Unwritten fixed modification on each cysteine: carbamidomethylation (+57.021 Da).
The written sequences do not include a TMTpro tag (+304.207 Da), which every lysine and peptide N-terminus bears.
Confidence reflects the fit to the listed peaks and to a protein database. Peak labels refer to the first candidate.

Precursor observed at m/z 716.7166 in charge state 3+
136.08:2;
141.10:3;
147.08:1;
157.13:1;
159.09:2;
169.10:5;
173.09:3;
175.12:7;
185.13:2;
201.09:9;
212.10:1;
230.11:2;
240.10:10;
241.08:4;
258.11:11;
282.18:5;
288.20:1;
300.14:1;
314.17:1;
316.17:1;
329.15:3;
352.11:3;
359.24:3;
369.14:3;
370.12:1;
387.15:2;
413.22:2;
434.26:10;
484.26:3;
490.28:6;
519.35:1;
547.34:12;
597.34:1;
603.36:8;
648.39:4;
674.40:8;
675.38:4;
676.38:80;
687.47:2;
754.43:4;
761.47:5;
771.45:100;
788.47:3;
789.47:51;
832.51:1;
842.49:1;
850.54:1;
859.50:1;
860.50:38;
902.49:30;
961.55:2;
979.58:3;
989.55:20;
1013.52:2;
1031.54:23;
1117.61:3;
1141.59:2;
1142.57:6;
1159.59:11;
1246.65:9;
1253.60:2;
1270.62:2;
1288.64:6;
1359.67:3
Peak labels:
175.12	y1 +R
288.20	y2 +L
359.24	y3 +A
490.28	y4 +M
603.36	y5 +L
674.40	y6 +A
771.45	y7 +P
902.49	y8 +M
1031.54	y9 +E
1159.59	y10 +Q
1288.64	y11 +E
1359.67	y12 +A
434.26	b1 +E
547.34	b2 +I
676.38	b3 +E
789.47	b4 +I
860.50	b5 +A
989.55	b6 +E
1117.61	b7 +Q
1246.65	b8 +E
754.43	y7-NH3
1013.52	y9-H2O
1141.59	y10-H2O
1142.57	y10-NH3
1270.62	y11-H2O
842.49	b5-H2O
519.35	a2
648.39	a3
761.47	a4
832.51	a5
961.55	a6
141.10	internal PA-CO
157.13	internal IA-CO
169.10	internal PA
173.09	internal AE-CO
185.13	internal IA
201.09	internal AE
230.11	internal EQ-CO
240.10	internal EQ-H2O
258.11	internal EQ
282.18	internal PAL
300.14	internal MPA
314.17	internal EIA
316.17	internal ALM
329.15	internal AEQ
369.14	internal EQE-H2O
387.15	internal EQE
413.22	internal MPAL
484.26	internal PALMA
597.34	internal PALMAL
Sequence: EIEIAEQEMPALMALR
Match probability: 99%
Share of listed intensity explained: 95%; Backbone bonds with an ion: 15 of 15; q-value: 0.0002; From protein: Adenosylhomocysteinase-like 2 (Ahcyl2, A0A8I6ABA9); Organism: Rattus norvegicus; Observed mass: 2147.128 Da; Order not fixed by the main ion series: none

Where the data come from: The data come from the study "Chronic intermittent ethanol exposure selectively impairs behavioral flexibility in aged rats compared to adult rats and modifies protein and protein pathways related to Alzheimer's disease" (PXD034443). Sample from Rattus norvegicus. Recorded for this sample: material: hippocampus; time: aged (70 weeks old at start); tmt mix: ethanol gavage and water gavage rats; fraction: 20. Peptides were generated by digestion with trypsin. Source instrument: Q Exactive HF.